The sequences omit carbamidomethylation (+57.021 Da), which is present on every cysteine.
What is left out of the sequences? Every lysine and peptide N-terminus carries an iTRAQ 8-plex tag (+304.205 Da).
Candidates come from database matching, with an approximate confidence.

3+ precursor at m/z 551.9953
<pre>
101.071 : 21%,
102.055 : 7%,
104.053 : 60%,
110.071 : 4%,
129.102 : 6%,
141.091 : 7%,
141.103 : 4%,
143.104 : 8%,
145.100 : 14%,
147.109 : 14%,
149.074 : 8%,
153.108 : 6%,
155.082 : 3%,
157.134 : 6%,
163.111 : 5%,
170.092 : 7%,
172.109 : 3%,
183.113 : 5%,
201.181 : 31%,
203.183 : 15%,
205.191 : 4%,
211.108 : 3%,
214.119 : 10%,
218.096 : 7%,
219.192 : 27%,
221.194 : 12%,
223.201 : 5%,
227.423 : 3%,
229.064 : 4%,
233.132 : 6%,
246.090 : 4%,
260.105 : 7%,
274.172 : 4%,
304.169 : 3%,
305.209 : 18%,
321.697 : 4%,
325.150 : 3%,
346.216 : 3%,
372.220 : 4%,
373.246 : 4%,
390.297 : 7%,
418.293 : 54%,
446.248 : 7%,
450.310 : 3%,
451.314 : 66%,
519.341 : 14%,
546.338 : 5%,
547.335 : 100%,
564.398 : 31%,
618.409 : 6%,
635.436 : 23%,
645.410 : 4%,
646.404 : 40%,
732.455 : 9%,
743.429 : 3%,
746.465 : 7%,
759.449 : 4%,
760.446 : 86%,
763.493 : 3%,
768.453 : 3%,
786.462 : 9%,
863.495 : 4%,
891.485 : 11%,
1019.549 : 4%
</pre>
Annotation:
  101.071 immonium Q
  102.055 immonium E
  104.053 immonium M
  214.119 int. VN
  218.096 int. NM-CO
  246.090 int. NM
  260.105 int. MQ
  305.209 whole tag
  390.297 a1+
  418.293 b1+
  451.314 y1+
  519.341 a2+
  547.335 b2+
  564.398 y2+
  618.409 a3+
  635.436 y3+
  646.404 b3+
  732.455 a4+
  746.465 y4-NH3+
  760.446 b4+
  763.493 y4+
  863.495 a5+
  891.485 b5+
  1019.549 b6+
Possible identities: {"LEVNMQALK": "confident"}
Modified residues: only the fixed ones | Chemical formula: C59[13C]14H128N18[15N]2O20S | Error: -6.3 ppm | Backbone bonds with an ion: 8 of 8 | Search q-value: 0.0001 | Organism: Capra hircus

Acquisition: Origin (species): Capra hircus. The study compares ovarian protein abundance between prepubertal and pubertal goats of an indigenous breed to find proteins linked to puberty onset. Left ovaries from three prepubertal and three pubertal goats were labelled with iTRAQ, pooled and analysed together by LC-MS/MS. The sample: strain: Anhui white goat; material: ovary; itraq mix: prepubertal and pubertal ovaries. Digestion of the proteins employed trypsin. Instrument: Q Exactive HF.